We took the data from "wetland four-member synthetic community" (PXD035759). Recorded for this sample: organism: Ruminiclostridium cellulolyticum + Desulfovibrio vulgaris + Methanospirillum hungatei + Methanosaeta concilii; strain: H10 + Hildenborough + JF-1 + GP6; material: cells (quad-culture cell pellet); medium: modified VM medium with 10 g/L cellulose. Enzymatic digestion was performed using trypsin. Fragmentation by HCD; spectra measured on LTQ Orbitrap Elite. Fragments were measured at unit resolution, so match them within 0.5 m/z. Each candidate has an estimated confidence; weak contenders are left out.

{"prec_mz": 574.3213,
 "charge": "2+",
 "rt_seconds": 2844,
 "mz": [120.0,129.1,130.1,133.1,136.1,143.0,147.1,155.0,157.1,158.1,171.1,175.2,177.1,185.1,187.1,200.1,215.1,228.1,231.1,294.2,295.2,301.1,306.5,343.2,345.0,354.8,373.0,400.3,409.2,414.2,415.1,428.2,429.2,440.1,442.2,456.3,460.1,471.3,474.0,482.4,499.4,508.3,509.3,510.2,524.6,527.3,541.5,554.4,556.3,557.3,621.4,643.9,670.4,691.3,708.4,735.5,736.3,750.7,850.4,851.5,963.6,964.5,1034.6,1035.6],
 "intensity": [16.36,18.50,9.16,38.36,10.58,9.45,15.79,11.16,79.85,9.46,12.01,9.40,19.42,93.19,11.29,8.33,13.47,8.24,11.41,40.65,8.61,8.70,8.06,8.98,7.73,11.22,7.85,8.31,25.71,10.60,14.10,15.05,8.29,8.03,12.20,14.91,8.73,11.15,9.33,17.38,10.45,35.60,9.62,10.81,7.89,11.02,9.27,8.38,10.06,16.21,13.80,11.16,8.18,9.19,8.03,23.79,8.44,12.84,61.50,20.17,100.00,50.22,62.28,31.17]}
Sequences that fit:
1. IALDNIVDFK: near certain
Mods: none
Chemical formula: C53H86N12O16
Matched intensity: 60%
Bonds covered: 9 of 9
Protein match: PpiC-type peptidyl-prolyl cis-trans isomerase (Ccel_0751, B8I7X2)
Position in protein: 90-99
Species: Ruminiclostridium cellulolyticum
Precursor neutral mass: 1146.628 Da
Fragment assignments:
  120.0 imm. F
  129.1 y(1)-H2O
  147.1 y(1)
  157.1 a(2)
  185.1 b(2)
  294.2 y(2)
  409.2 y(3)
  482.4 y(8)(2+)
  508.3 y(4)
  510.2 b(5)-NH3
  527.3 b(5)
  621.4 y(5)
  735.5 y(6)
  736.3 y(6) M+1
  850.4 y(7)
  851.5 y(7) M+1
  963.6 y(8)
  964.5 y(8) M+1
  1034.6 y(9)
  1035.6 y(9) M+1